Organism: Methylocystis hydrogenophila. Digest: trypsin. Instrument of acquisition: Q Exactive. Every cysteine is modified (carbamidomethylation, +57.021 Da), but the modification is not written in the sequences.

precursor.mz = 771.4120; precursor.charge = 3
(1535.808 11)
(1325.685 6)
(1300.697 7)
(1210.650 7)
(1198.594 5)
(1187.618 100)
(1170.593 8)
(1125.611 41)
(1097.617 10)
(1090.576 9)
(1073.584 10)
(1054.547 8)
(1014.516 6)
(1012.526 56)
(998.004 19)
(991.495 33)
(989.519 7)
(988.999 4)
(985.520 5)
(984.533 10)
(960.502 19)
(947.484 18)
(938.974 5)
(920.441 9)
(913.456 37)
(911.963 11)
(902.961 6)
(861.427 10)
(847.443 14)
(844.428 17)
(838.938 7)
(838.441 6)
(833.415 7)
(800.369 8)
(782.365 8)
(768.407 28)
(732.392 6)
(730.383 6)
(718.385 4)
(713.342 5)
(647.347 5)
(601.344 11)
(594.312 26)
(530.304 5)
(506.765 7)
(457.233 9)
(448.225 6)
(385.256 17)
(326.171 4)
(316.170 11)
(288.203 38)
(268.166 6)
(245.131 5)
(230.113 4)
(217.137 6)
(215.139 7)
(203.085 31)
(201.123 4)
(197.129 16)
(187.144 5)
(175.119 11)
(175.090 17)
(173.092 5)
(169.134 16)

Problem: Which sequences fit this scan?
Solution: MNRPDVSIVIPVFNEAQNLR (very strong)

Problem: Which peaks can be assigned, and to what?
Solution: 175.12 is y1+; 288.20 is y2+; 530.30 is y4+; 601.34 is y5+; 730.38 is y6+; 844.43 is y7+; 991.50 is y8+; 1187.62 is y10+; 594.31 is y10++; 1300.70 is y11+; 713.34 is b6+; 800.37 is b7+; 913.46 is b8+; 457.23 is b8++; 1012.53 is b9+; 506.77 is b9++; 1125.61 is b10+; 1170.59 is y10-NH3+; 782.37 is b7-H2O+; 448.23 is b8-H2O++; 847.44 is b15-H2O++; 947.48 is b17-NH3++; 984.53 is a9+; 1097.62 is a10+; 169.13 is internal PV-CO; 197.13 is internal PV; 201.12 is internal SI